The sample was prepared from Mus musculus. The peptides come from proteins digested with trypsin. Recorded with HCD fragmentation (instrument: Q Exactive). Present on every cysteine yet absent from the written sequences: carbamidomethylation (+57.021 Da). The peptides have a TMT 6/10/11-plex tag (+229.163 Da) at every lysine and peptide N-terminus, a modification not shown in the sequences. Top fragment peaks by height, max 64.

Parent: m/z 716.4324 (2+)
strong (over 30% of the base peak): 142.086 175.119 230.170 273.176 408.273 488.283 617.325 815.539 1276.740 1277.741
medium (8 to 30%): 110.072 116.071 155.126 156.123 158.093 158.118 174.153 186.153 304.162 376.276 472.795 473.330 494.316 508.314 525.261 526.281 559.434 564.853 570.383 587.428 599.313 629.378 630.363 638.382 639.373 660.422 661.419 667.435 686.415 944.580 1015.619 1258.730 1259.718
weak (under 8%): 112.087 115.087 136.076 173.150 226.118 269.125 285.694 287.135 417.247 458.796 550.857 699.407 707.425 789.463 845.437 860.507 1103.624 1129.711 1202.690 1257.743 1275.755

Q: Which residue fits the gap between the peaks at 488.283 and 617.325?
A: Here the gap is 129.042, a match for glutamate (E) with its residue mass of 129.043.

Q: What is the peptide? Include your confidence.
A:
- KIDEALER (99%)

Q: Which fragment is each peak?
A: immonium R-NH3 = 112.087, y1-NH3 = 158.093, y1 = 175.119, tag ion = 230.170, y2-NH3 = 287.135, y2 = 304.162, y3 = 417.247, b4^2+ = 472.795, y4 = 488.283, b5^2+ = 508.314, a1 = 559.434, b6^2+ = 564.853, b1 = 587.428, y5-H2O = 599.313, y5 = 617.325, b7^2+ = 629.378, parent-H2O^2+ = 707.425, b3 = 815.539, y7 = 845.437, b4 = 944.580, b5 = 1015.619, b7 = 1257.743

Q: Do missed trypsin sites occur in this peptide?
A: Yes: after K1 (1 in all).

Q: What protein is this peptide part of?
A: Dystrophin (Dmd, P11531), residues 2921 to 2928.

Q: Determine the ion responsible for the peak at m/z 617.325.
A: Peak m/z 617.325 -> y5: the last 5 residues (EALER), charge 1+.

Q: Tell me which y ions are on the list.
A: y1, y2, y3, y4, y5 and y7.